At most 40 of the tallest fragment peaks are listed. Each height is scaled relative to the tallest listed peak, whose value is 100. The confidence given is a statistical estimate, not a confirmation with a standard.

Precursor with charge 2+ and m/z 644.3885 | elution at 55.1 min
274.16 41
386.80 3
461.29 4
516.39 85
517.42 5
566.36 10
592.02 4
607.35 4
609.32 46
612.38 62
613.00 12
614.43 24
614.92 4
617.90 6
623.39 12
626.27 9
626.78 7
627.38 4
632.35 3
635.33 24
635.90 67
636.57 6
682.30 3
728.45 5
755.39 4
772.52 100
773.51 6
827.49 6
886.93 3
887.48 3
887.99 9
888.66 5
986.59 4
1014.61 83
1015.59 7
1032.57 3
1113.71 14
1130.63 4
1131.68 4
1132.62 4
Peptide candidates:
- (+304.21)-RVPDLEVR: secure, 99%
Modified residues: a TMTpro tag on the N-terminus; Formula: C50[13C]7H99N15[15N]2O16; Calculated mass: 1286.7631 Da; Share of listed intensity explained: 59%; Bonds covered: 5 of 7; Protein's organism: Streptomyces formicae
Fragment ions:
y2	274.16
y4	516.39
y6	728.45
y7	827.49
b1	461.29
b4	772.52
b4++	386.80
b6	1014.61
b7	1113.71
y5-NH3	614.43
b4-NH3	755.39
a6	986.59
precursor-H2O++	635.33
y4 M+1	517.42
b4 M+1	773.51
b6 M+1	1015.59

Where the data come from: Biological source: Streptomyces formicae. Proteolysis was carried out with trypsin. The mass spectrometer used was Orbitrap Eclipse, with CID as the fragmentation method. Fragment m/z values are accurate only to about 0.5.